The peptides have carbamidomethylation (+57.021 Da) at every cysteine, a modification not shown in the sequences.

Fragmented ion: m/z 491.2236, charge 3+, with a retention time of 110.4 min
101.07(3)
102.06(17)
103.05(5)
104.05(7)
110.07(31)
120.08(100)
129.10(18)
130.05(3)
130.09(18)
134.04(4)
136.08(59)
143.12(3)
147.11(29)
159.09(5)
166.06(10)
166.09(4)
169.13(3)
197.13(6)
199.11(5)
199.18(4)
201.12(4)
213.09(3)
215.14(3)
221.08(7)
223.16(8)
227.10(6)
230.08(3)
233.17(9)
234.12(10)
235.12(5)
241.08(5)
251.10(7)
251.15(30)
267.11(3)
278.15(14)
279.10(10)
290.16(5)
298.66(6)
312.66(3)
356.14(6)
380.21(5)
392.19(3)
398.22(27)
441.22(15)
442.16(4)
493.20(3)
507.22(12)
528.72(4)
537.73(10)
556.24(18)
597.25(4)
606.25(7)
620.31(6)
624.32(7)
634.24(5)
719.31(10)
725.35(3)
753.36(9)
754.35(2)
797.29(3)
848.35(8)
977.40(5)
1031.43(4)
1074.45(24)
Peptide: FLHPEEYDYMK
Posterior probability: 99%
Competing matches: none
Calculated monoisotopic mass: 1470.6490 Da
Mass error: +0.0 ppm
Share of listed intensity explained: 83%
Backbone bonds with an ion: 9 of 10
Protein: Calumenin (CALU, O43852)
Position in protein: 179-189
Taxon: Homo sapiens
Explained peaks:
F immonium	120.08
Y immonium	136.08
H immonium	110.07
int LH	251.15
y1	147.11
b3	398.22
y8	1074.45
y1-18	129.10
y1-17	130.09
y4	556.24
E immonium	102.06
y3	441.22
y2	278.15
b8-18^2	507.22
y8^2	537.73
y5	719.31
int YD	279.10
b6	753.36
a2	233.17
int LH-28	223.16
y6	848.35
b5	624.32
M immonium	104.05
y9^2	606.25
int YD-28	251.10
int PE	227.10
int PEE	356.14
y7	977.40
int PE-28	199.11
b3-18	380.21
int HP	235.12
int PEEYD	634.24
y8-18^2	528.72
int YDY	442.16
y9-18^2	597.25
b5^2	312.66

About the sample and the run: This sample is of Homo sapiens origin. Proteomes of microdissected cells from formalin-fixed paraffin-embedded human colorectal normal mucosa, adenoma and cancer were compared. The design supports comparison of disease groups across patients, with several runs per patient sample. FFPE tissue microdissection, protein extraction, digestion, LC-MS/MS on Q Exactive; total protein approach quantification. Conditions of this sample: material: colorectal tissue, microdissected cells (FFPE); clinical group: cancer. Method used for fragmentation: HCD.